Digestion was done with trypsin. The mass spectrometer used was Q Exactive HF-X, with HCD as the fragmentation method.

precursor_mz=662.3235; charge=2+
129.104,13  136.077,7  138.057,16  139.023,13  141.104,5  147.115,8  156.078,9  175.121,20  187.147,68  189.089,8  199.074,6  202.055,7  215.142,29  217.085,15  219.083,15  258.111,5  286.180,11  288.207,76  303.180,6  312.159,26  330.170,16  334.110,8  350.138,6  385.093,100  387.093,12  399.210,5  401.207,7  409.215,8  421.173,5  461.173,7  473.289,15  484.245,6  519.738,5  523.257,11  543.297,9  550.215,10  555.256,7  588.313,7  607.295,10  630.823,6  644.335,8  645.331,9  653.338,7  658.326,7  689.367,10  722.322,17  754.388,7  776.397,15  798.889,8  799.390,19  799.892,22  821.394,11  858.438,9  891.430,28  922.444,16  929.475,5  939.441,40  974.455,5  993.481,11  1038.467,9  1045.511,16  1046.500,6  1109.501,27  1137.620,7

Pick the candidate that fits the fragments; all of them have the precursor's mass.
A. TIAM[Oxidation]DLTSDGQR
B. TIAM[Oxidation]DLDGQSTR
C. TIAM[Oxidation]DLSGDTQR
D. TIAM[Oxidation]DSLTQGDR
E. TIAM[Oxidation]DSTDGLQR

Select E (TIAM[Oxidation]DSTDGLQR). The matched b and y ions number 10 for A, 9 for B, 10 for C, 10 for D and 13 for E.

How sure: 0.99
Fragment annotation: 175.121: y1, 187.147: a2, 215.142: b2, 286.180: b3, 303.180: y2, 334.110: AM[Oxidation]D internal, 473.289: y4, 484.245: b5-64, 519.738: y9(2+), 523.257: y10-64(2+), 555.256: y10(2+), 588.313: y5, 689.367: y6, 776.397: y7, 891.430: y8, 1038.467: y9, 1045.511: y10-64, 1109.501: y10